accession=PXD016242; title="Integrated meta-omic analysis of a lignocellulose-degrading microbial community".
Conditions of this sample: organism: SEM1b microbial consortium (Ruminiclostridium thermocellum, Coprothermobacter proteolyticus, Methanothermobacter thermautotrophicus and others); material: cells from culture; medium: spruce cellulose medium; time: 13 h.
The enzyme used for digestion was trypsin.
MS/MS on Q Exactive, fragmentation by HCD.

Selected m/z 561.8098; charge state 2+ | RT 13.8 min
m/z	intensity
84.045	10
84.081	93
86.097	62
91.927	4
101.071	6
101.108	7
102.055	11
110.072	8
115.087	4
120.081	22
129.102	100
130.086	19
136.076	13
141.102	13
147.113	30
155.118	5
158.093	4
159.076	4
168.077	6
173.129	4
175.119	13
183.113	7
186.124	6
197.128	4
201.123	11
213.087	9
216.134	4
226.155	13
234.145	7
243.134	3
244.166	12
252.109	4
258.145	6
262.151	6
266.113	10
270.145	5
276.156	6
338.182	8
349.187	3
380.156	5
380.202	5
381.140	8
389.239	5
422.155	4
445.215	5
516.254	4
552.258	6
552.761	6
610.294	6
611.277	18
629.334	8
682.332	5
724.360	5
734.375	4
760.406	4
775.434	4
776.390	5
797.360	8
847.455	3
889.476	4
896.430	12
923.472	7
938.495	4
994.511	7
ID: KAYEEILEK
Probability: 0.90
Intensity explained: 56%
Peak identities:
m/z 84.05: immonium E-H2O
m/z 84.08: immonium K-NH3
m/z 86.10: immonium L/I
m/z 101.11: a1
m/z 102.06: immonium E
m/z 129.10: y1-H2O
m/z 130.09: y1-NH3
m/z 136.08: immonium Y
m/z 147.11: y1
m/z 183.11: b2-NH3
m/z 258.15: y2-H2O
m/z 276.16: y2
m/z 389.24: y3
m/z 422.16: int YEE
m/z 734.38: b6
m/z 760.41: y6
m/z 847.46: b7
m/z 923.47: y7
m/z 994.51: y8